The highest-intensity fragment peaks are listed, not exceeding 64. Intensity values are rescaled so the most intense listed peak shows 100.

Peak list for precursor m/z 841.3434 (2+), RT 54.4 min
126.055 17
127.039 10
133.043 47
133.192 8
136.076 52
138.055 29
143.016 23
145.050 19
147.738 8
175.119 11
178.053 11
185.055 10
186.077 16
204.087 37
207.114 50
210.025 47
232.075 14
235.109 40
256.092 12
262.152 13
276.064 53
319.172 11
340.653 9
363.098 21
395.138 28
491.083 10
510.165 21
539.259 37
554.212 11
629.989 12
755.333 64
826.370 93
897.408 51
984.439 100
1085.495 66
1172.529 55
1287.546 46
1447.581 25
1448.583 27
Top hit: YAC(+57.02)DSTSAASEGYGSR (prob. 99%)
Chemical formula: C67H100N20O29S; Monoisotopic mass: 1680.6686 Da; Intensity explained: 76%; Backbone bonds with an ion: 12 of 15
Peak assignments:
126.055 17 ?
127.039 10 ?
133.043 47 imm(C(cam))
133.192 8 ?
136.076 52 imm(Y)
138.055 29 ?
143.016 23 ?
145.050 19 ?
147.738 8 ?
175.119 11 y1
178.053 11 ?
185.055 10 ?
186.077 16 ?
204.087 37 ?
207.114 50 a2
210.025 47 ?
232.075 14 int. AC(+57.02)
235.109 40 b2
256.092 12 ?
262.152 13 y2
276.064 53 int. C(+57.02)D
319.172 11 y3
340.653 9 ?
363.098 21 int. C(+57.02)DS
395.138 28 b3
491.083 10 ?
510.165 21 b4
539.259 37 y5
554.212 11 ?
629.989 12 ?
755.333 64 y7
826.370 93 y8
897.408 51 y9
984.439 100 y10
1085.495 66 y11
1172.529 55 y12
1287.546 46 y13
1447.581 25 y14
1448.583 27 y14 13C

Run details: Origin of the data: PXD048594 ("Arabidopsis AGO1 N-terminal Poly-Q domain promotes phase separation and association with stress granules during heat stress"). Derived from Arabidopsis thaliana. The sample: material: seedlings, GFP immunoprecipitate. Digested with trypsin. The peptides were measured on Q Exactive Plus.